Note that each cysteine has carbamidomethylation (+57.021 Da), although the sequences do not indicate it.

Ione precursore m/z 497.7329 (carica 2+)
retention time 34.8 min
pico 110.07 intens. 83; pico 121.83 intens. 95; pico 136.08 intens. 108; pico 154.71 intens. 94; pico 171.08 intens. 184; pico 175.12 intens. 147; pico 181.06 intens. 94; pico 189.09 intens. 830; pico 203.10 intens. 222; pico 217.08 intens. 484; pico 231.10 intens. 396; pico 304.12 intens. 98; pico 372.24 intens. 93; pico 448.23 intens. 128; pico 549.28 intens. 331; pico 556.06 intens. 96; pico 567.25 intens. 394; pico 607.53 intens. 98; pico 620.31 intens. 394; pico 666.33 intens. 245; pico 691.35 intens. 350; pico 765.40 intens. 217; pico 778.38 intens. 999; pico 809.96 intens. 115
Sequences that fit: {"SESAATWSR": "almost certain, 99%"}
Mods: none
Error: -0.3 ppm
Intensity explained: 60%
Bond coverage: 6 of 8
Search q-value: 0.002
Observed mass: 993.451 Da
Order taken from the database: S1-E2, W7-S8
Peaks accounted for:
pico 110.07 intens. 83 (?); pico 121.83 intens. 95 (?); pico 136.08 intens. 108 (?); pico 154.71 intens. 94 (?); pico 171.08 intens. 184 (?); pico 175.12 intens. 147 (y1+); pico 181.06 intens. 94 (?); pico 189.09 intens. 830 (a2+); pico 203.10 intens. 222 (?); pico 217.08 intens. 484 (b2+); pico 231.10 intens. 396 (?); pico 304.12 intens. 98 (b3+); pico 372.24 intens. 93 (?); pico 448.23 intens. 128 (y3+); pico 549.28 intens. 331 (y4+); pico 556.06 intens. 96 (?); pico 567.25 intens. 394 (?); pico 607.53 intens. 98 (?); pico 620.31 intens. 394 (y5+); pico 666.33 intens. 245 (?); pico 691.35 intens. 350 (y6+); pico 765.40 intens. 217 (?); pico 778.38 intens. 999 (y7+); pico 809.96 intens. 115 (?)

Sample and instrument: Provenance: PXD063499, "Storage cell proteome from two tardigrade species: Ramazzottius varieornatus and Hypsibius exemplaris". The study's record names Ramazzottius varieornatus and Hypsibius exemplaris. Sample details: material: storage cells; treatment: starved 48 h. The peptides result from digestion with trypsin. Instrument used: Orbitrap Exploris 480. Fragmentation used: HCD.